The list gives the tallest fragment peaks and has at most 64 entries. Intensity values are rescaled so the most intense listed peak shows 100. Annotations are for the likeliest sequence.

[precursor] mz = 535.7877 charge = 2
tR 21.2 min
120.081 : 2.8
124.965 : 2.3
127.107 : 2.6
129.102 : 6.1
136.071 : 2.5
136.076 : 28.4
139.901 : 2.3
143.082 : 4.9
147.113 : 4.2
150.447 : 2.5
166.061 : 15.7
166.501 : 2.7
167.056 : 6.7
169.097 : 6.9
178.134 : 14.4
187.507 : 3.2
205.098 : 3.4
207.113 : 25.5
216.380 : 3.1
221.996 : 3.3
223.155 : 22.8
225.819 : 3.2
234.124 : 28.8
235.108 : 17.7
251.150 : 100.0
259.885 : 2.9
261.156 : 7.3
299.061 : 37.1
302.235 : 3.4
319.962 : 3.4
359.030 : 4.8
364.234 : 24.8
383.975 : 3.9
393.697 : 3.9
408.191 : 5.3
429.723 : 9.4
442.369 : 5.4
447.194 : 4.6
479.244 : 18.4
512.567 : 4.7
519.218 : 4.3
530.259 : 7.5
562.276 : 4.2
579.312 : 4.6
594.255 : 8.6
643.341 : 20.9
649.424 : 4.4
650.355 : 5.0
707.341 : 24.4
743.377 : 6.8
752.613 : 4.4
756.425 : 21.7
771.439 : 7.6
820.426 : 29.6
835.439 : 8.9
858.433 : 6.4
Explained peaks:
y1-H2O	129.102
y1	147.113
a2	223.155
b2	251.150
y2	261.156
b3	364.234
y3	408.191
int LGEM[Oxidation]	447.194
y8++	479.244
y4-H2O	519.218
y5-CH4SO	530.259
y5	594.255
y6-CH4SO	643.341
y6	707.341
y7-CH4SO	756.425
y7	820.426
Sequence: LHILGEM[Oxidation]NK
How sure: near certain, 99%
Runners-up: n/a
PTMs: oxidation on M7; Formula: C46H79N13O14S; Calculated monoisotopic mass: 1069.5590 Da; Precursor error: +1.7 ppm; Explained intensity: 50%; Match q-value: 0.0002; Protein: Polyribonucleotide nucleotidyltransferase (pnp, A0A2K8U6C0); Location: 534-542; Taxon: Candidatus Thiodictyon; Measured neutral mass: 1069.561 Da

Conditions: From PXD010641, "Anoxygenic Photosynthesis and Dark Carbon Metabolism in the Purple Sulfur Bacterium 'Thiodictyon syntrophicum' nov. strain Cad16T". Origin (species): Candidatus Thiodictyon syntrophicum str. Cad16. Recorded for this sample: strain: Cad16T; genome: GCA_002813775.1; material: cells from in situ dialysis bag culture; medium: autotrophic Pfennig's medium II; setting: Lake Cadagno chemocline, in situ. Digestion enzyme: trypsin. Instrument = Q Exactive; fragmentation = HCD.